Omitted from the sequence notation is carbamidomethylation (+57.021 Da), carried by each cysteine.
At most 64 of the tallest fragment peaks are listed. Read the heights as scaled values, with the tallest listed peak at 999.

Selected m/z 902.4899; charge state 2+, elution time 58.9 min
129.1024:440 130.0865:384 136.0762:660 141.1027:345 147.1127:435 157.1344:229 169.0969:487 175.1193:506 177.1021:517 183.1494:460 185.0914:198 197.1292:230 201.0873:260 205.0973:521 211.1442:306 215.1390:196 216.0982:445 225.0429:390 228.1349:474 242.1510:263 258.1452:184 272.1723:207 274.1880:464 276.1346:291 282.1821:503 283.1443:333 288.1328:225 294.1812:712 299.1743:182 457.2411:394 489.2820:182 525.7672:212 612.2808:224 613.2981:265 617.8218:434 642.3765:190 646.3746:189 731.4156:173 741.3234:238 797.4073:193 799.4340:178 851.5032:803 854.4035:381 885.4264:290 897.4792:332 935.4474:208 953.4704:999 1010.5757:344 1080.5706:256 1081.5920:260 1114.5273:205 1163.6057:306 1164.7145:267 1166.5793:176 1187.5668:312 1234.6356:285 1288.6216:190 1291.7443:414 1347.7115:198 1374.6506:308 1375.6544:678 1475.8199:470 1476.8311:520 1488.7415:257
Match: SQETGHTIVPLALYFK, probability 0.99
Chemical formula: C84H130N20O24 | Error: +4.7 ppm | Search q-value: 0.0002 | Organism: Streptomyces peucetius | Observed mass: 1802.965 Da | Residues the ladder does not order: S1-Q2, E3-H6
Fragment assignments: {"129.10": "y1-H2O", "130.09": "y1-NH3", "136.08": "imm(Y)", "147.11": "y1", "216.10": "b2", "282.18": "int(PLA)", "294.18": "y2", "457.24": "y3", "525.77": "b10²⁺", "617.82": "b12²⁺", "642.38": "y11-H2O²⁺", "741.32": "b7", "851.50": "y7", "854.40": "b8", "935.45": "b9-H2O", "953.47": "b9", "1163.61": "b11", "1164.71": "y10", "1234.64": "b12", "1347.71": "b13"}

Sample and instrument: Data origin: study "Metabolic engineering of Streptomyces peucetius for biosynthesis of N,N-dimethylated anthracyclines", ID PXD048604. Sample species: Streptomyces peucetius subsp. caesius. Proteins were proteolysed with trypsin. Spectra were acquired by HCD fragmentation; the instrument was Q Exactive HF.